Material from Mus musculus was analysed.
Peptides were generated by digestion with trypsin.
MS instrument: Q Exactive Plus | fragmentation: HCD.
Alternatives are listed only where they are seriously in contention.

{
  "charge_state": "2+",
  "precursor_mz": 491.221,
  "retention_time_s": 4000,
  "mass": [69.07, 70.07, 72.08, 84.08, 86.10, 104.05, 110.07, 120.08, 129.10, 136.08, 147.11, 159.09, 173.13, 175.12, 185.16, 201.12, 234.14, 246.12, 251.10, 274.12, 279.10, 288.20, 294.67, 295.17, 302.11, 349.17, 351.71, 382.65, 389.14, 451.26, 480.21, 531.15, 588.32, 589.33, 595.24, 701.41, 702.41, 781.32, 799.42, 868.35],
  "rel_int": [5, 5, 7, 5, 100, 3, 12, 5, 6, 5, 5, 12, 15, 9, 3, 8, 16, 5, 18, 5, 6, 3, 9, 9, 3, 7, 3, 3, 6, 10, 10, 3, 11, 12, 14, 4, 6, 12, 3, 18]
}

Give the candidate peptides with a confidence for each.
ISWDMDSK (99%)

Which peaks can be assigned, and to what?
147.11 y1, 234.14 y2, 349.17 y3, 480.21 y4, 595.24 y5, 781.32 y6, 868.35 y7, 201.12 b2, 129.10 y1-H2O, 382.65 y6-NH3++, 173.13 a2, 246.12 SW-CO internal, 274.12 SW internal, 302.11 WD internal, 389.14 SWD internal, 84.08 imm. K-NH3, 86.10 imm. L/I, 104.05 imm. M, 159.09 imm. W

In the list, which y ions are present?
y1, y2, y3, y4, y5, y6 and y7.

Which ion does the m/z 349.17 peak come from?
m/z 349.17 is assigned as y3, that is, the last 3 residues (DSK), charge 1+.